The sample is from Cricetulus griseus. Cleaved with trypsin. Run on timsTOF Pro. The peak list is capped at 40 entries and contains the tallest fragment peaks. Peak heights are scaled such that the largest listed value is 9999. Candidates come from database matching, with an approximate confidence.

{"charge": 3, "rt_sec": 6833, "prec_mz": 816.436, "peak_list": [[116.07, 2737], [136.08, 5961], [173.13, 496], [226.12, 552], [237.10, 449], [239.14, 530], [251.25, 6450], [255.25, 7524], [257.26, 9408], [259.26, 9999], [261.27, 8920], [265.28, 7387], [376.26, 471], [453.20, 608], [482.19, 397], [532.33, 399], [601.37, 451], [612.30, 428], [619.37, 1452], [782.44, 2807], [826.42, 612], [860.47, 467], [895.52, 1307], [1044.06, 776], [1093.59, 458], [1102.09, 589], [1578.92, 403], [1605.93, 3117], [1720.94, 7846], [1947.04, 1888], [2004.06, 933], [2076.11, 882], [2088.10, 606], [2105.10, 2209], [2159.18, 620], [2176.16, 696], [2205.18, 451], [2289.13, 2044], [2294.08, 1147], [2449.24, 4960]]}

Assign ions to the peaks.
b10: 1720.94
imm(Y): 136.08
b9: 1605.93
b5: 782.44
y1: 116.07
b14: 2105.10
b12: 1947.04
b4: 619.37
b6: 895.52
b13: 2004.06
b14-H2O 2+: 1044.06
b14-NH3: 2088.10
b15-H2O 2+: 1093.59
b4-H2O: 601.37
y6-H2O: 612.30

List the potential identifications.
(+304.21)-AVGSYIYDK(+304.21)DPEGTVQP, probability 0.99

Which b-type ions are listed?
b4, b5, b6, b9, b10, b12, b13 and b14.

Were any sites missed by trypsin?
Uncut after K9; total 1.